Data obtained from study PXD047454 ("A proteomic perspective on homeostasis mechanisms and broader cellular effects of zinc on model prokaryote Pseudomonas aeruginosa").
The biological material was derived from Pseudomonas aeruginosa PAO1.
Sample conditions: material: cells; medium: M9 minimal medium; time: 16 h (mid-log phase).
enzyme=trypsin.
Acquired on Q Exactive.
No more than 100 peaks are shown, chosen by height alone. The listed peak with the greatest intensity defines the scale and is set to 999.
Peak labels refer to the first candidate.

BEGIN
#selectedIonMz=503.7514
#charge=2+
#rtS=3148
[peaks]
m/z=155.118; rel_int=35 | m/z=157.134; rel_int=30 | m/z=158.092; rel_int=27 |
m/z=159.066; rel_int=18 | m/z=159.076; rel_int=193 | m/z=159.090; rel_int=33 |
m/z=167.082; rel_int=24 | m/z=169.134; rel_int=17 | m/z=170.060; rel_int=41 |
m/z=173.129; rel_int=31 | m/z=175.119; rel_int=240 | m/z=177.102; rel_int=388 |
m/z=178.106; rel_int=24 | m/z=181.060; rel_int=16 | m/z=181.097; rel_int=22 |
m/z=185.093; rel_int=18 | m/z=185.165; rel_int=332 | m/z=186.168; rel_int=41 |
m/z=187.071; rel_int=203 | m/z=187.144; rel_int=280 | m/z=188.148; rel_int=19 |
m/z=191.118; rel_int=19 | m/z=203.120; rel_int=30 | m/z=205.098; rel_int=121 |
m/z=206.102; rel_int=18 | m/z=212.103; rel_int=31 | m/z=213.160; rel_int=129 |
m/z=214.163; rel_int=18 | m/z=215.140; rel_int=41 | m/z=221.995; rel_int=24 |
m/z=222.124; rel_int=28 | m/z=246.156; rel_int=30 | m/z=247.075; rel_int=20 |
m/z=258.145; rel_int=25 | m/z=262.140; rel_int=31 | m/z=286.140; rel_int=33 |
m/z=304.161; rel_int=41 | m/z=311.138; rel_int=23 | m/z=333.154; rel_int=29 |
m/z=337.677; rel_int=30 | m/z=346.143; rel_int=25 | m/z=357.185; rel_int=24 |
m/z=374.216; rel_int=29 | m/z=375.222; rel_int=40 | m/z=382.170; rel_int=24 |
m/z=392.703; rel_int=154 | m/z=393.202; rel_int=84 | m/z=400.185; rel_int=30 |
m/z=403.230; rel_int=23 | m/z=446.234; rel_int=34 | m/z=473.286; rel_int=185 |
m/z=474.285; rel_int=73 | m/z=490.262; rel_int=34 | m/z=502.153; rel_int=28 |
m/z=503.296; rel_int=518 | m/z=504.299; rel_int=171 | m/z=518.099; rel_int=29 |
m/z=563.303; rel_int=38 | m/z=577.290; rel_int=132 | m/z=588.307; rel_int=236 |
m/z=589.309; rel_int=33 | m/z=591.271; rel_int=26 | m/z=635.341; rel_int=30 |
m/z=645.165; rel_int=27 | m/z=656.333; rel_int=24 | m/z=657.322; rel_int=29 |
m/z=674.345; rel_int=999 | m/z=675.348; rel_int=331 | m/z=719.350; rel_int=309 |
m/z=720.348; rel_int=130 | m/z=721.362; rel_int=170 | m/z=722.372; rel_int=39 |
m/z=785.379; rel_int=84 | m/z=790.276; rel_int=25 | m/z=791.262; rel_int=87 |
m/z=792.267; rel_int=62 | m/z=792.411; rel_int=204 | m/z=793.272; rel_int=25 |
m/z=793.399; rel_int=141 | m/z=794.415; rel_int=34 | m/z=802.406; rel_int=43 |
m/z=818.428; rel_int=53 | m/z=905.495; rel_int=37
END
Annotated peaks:
175.119  y1+ +R
304.161  y2+ +E
403.230  y3+ +V
490.262  y4+ +S
577.290  y5+ +S
674.345  y6+ +P
337.677  y6++
802.406  y7+ +Q
205.098  b2+ +GF
333.154  b3+ +Q
158.092  y1-NH3+
656.333  y6-H2O+
657.322  y6-NH3+
785.379  y7-NH3+
392.703  y7-H2O++
177.102  a2+
167.082  internal PS-H2O
185.093  internal PS
400.185  internal QPSS
178.106  a2+ M+1
206.102  b2+ M+1
393.202  y7-H2O++ M+1
675.348  y6+ M+1
Sequence: GFQPSSVER
Probability correct: 0.99
Other candidates: none found
Modified residues: none; Formula: C43H67N13O15; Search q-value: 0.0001; Protein's organism: Pseudomonas aeruginosa; Residues whose order the peaks leave open: G1-F2
Probable second peptide in the scan: VLASASTLDK, 2+, precursor 502.78. Ions: b2+ 213.160, y2+ 262.140, y3+ 375.222, y5+ 563.303, y8+ 792.411, y9+ 905.495